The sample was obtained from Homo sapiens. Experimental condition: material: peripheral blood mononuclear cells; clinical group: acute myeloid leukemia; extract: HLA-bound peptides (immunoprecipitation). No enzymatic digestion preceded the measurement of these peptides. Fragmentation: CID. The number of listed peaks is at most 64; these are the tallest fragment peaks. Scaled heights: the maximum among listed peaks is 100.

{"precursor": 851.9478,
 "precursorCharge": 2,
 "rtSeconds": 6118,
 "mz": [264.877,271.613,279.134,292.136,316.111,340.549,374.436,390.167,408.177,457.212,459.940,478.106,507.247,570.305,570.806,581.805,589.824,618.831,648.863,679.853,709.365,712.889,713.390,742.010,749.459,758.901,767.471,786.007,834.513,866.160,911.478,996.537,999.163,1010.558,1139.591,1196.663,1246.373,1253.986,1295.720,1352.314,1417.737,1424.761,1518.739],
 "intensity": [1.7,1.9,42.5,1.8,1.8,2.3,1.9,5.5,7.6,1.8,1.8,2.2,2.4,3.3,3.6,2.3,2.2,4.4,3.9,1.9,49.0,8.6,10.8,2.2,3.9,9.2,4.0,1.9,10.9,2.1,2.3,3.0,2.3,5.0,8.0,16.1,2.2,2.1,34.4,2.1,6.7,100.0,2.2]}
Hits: {"SVVPSPKVSDTVVEPY": "fairly high"}
Elemental formula: C77H123N17O26
Mass error: -0.9 ppm
Explained intensity: 77%
Neutral mass: 1701.881 Da
Residues whose order the peaks leave open: S1-V2, P4-D10, T11-V12, P15-Y16
Ion assignments: 279.134 -> y2; 390.167 -> y3-H2O; 408.177 -> y3; 507.247 -> y4; 589.824 -> b12-H2O(2+); 709.365 -> y13(2+); 712.889 -> b14(2+); 713.390 -> b14(2+) isotope; 758.901 -> y14(2+); 996.537 -> b10; 1196.663 -> b12; 1295.720 -> b13; 1417.737 -> y13; 1424.761 -> b14